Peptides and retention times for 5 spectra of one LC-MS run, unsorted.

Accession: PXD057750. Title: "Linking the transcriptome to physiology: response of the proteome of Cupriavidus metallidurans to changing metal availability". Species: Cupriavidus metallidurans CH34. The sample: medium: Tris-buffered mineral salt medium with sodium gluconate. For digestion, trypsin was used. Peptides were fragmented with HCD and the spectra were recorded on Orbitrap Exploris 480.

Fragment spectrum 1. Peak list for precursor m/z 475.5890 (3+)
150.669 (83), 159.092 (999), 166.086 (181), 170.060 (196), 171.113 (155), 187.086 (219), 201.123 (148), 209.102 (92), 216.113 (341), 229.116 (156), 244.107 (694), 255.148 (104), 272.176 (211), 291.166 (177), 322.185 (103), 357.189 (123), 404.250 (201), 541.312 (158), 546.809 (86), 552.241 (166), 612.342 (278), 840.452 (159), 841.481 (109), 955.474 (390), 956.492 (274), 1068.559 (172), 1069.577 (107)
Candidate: LGWIDDIAHLSGK (confident)
Marked peaks:
150.669 83 ?
159.092 999 imm. W
166.086 181 ?
170.060 196 ?
171.113 155 b2
187.086 219 ?
201.123 148 int LS
209.102 92 int AH
216.113 341 int GW-CO
229.116 156 int ID
244.107 694 int GW
255.148 104 ?
272.176 211 ?
291.166 177 y3
322.185 103 int IAH
357.189 123 b3
404.250 201 y4
541.312 158 y5
546.809 86 ?
552.241 166 ?
612.342 278 y6
840.452 159 y8
841.481 109 ?
955.474 390 y9
956.492 274 ?
1068.559 172 y10
1069.577 107 ?
RT: 110.8 min

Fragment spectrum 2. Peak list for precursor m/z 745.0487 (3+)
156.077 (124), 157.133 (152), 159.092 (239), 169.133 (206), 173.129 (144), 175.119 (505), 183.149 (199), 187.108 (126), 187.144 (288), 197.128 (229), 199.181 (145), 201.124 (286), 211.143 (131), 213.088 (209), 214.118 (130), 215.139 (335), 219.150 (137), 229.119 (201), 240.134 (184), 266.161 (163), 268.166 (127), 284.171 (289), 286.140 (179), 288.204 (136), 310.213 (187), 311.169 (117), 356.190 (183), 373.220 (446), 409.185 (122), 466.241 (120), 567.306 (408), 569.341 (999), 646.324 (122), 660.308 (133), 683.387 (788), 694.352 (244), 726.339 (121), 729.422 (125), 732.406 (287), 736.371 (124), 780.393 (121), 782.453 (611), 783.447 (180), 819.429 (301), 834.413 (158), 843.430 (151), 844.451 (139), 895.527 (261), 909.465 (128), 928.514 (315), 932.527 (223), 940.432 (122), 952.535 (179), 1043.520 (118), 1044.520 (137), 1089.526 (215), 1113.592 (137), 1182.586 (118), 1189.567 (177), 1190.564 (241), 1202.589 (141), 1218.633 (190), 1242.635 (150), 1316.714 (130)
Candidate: LTITATQMMESMIVNPVPTR (confident)
Marked peaks:
156.077 124 ?
157.133 152 ?
159.092 239 ?
169.133 206 ?
173.129 144 ?
175.119 505 y1
183.149 199 ?
187.108 126 ?
187.144 288 a2
197.128 229 b2-H2O
199.181 145 ?
201.124 286 ?
211.143 131 ?
213.088 209 ?
214.118 130 int VN
215.139 335 b2
219.150 137 ?
229.119 201 ?
240.134 184 ?
266.161 163 ?
268.166 127 ?
284.171 289 ?
286.140 179 ?
288.204 136 ?
310.213 187 b3-H2O
311.169 117 int VNP
356.190 183 y3-NH3
373.220 446 y3
409.185 122 ?
466.241 120 ?
567.306 408 ?
569.341 999 y5
646.324 122 ?
660.308 133 ?
683.387 788 y6
694.352 244 ?
726.339 121 ?
729.422 125 b7
732.406 287 ?
736.371 124 ?
780.393 121 ?
782.453 611 y7
783.447 180 ?
819.429 301 ?
834.413 158 ?
843.430 151 b8-NH3
844.451 139 ?
895.527 261 y8
909.465 128 ?
928.514 315 ?
932.527 223 ?
940.432 122 ?
952.535 179 ?
1043.520 118 ?
1044.520 137 ?
1089.526 215 ?
1113.592 137 y10
1182.586 118 ?
1189.567 177 b11-H2O
1190.564 241 b11-NH3
1202.589 141 ?
1218.633 190 ?
1242.635 150 y11
1316.714 130 ?
RT: 141.3 min

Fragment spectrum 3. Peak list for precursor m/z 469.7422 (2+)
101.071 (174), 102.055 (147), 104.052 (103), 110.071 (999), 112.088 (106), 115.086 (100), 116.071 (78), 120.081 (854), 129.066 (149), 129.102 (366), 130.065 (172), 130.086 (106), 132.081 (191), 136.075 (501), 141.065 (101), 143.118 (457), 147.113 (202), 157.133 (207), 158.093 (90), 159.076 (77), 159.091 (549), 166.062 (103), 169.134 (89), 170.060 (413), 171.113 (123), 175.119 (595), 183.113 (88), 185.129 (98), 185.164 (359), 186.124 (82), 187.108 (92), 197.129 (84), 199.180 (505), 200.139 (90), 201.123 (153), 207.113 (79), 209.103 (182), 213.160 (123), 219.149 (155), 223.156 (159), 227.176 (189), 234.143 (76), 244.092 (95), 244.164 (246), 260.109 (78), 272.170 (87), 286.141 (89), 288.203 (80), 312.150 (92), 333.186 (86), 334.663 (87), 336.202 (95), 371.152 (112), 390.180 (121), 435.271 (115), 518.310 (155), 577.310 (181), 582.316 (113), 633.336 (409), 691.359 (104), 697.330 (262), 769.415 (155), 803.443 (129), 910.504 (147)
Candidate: AGLDM[Oxidation]FIR (confident)
Marked peaks:
101.071 174 a2
102.055 147 ?
104.052 103 imm. M
110.071 999 ?
112.088 106 imm. R-NH3
115.086 100 ?
116.071 78 ?
120.081 854 imm. F
129.066 149 b2
129.102 366 ?
130.065 172 ?
130.086 106 ?
132.081 191 ?
136.075 501 ?
141.065 101 ?
143.118 457 ?
147.113 202 ?
157.133 207 ?
158.093 90 y1-NH3
159.076 77 ?
159.091 549 ?
166.062 103 ?
169.134 89 ?
170.060 413 ?
171.113 123 ?
175.119 595 y1
183.113 88 ?
185.129 98 ?
185.164 359 ?
186.124 82 ?
187.108 92 ?
197.129 84 ?
199.180 505 ?
200.139 90 ?
201.123 153 ?
207.113 79 ?
209.103 182 ?
213.160 123 ?
219.149 155 ?
223.156 159 ?
227.176 189 ?
234.143 76 ?
244.092 95 ?
244.164 246 ?
260.109 78 ?
272.170 87 ?
286.141 89 int GLD
288.203 80 y2
312.150 92 ?
333.186 86 ?
334.663 87 ?
336.202 95 ?
371.152 112 ?
390.180 121 ?
435.271 115 y3
518.310 155 y4-CH4SO
577.310 181 ?
582.316 113 ?
633.336 409 y5-CH4SO
691.359 104 ?
697.330 262 y5
769.415 155 ?
803.443 129 y7-CH4SO
910.504 147 ?
RT: 72.6 min

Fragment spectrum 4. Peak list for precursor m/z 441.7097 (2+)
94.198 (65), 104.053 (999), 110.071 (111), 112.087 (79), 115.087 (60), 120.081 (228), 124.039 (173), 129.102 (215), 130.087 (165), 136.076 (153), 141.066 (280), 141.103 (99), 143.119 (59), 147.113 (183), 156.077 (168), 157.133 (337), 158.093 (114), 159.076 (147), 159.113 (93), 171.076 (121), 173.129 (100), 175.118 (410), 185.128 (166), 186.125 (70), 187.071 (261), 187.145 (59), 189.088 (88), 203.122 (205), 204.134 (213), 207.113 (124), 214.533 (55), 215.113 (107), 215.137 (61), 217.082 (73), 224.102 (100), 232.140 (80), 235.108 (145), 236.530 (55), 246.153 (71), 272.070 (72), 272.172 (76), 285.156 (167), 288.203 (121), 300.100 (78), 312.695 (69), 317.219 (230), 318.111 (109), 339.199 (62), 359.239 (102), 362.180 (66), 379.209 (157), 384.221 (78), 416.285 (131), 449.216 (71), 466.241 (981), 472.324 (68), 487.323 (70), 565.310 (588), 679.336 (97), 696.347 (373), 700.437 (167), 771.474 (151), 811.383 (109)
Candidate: ADMVSFGR (confident)
Marked peaks:
94.198 65 ?
104.053 999 imm. M
110.071 111 ?
112.087 79 imm. R-NH3
115.087 60 ?
120.081 228 imm. F
124.039 173 ?
129.102 215 ?
130.087 165 ?
136.076 153 ?
141.066 280 ?
141.103 99 ?
143.119 59 ?
147.113 183 ?
156.077 168 ?
157.133 337 ?
158.093 114 y1-NH3
159.076 147 a2
159.113 93 ?
171.076 121 ?
173.129 100 ?
175.118 410 y1
185.128 166 ?
186.125 70 ?
187.071 261 b2
187.145 59 ?
189.088 88 ?
203.122 205 ?
204.134 213 ?
207.113 124 int SF-CO
214.533 55 ?
215.113 107 y2-NH3
215.137 61 ?
217.082 73 ?
224.102 100 ?
232.140 80 y2
235.108 145 int SF
236.530 55 ?
246.153 71 ?
272.070 72 ?
272.172 76 ?
285.156 167 ?
288.203 121 ?
300.100 78 b3-H2O
312.695 69 ?
317.219 230 ?
318.111 109 b3
339.199 62 ?
359.239 102 ?
362.180 66 y3-NH3
379.209 157 y3
384.221 78 ?
416.285 131 ?
449.216 71 y4-NH3
466.241 981 y4
472.324 68 ?
487.323 70 ?
565.310 588 y5
679.336 97 ?
696.347 373 y6
700.437 167 ?
771.474 151 ?
811.383 109 y7
RT: 45.5 min

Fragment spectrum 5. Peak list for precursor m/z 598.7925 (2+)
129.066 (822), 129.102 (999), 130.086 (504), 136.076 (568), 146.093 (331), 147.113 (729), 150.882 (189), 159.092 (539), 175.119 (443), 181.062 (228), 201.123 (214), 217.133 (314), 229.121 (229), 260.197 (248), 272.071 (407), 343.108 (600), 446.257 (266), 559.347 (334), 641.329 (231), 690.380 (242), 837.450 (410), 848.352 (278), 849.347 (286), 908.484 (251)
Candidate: QC[Carbamidomethyl]AFMLDALK (confident)
Marked peaks:
129.066 822 ?
129.102 999 y1-H2O
130.086 504 y1-NH3
136.076 568 ?
146.093 331 ?
147.113 729 y1
150.882 189 ?
159.092 539 ?
175.119 443 ?
181.062 228 ?
201.123 214 ?
217.133 314 ?
229.121 229 ?
260.197 248 y2
272.071 407 b2-NH3
343.108 600 b3-NH3
446.257 266 y4
559.347 334 y5
641.329 231 ?
690.380 242 y6
837.450 410 y7
848.352 278 b7-H2O
849.347 286 ?
908.484 251 y8
RT: 92.8 min